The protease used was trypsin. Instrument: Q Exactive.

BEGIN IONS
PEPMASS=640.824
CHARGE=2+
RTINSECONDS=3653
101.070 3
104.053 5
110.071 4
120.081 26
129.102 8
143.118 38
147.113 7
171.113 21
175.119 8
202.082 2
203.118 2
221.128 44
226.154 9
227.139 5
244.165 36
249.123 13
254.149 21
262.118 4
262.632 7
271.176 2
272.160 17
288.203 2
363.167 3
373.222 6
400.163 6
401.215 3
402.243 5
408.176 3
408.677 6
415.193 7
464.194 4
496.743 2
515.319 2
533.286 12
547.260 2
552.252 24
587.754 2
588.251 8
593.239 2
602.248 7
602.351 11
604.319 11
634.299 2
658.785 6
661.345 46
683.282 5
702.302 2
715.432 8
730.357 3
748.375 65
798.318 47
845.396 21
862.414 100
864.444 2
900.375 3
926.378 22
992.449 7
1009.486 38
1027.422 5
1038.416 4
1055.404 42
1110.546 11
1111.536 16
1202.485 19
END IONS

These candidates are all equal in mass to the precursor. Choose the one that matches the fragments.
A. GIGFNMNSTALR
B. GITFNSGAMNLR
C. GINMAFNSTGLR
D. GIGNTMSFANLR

B
How many b and y ions match? 4 for A, 11 for B, 5 for C and 5 for D.

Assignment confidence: firm, 99%
Annotated peaks: y1 (175.12) | y2 (288.20) | y3 (402.24) | y4 (533.29) | y5 (604.32) | y6 (661.35) | y8 (862.41) | y9 (1009.49) | y10 (1110.55) | b2 (171.11) | b3 (272.16) | y2-NH3 (271.18) | y8-NH3 (845.40) | y9-NH3 (992.45) | y10-NH3++ (547.26) | b3-H2O (254.15) | b4-H2O (401.22) | b8-H2O (730.36) | a2 (143.12) | a3 (244.17) | internal NS (202.08) | internal TF-CO (221.13) | internal TF (249.12) | internal FN (262.12) | internal TFN (363.17) | immonium M (104.05) | immonium F (120.08)
Probably co-isolated: REEHMDQEFISASLPK (3+, m/z 639.64): y1 (147.11) | b3 (415.19) | y5 (515.32) | b4 (552.25) | y6 (602.35) | y7 (715.43) | b6 (798.32) | b7 (926.38) | b9 (1202.49)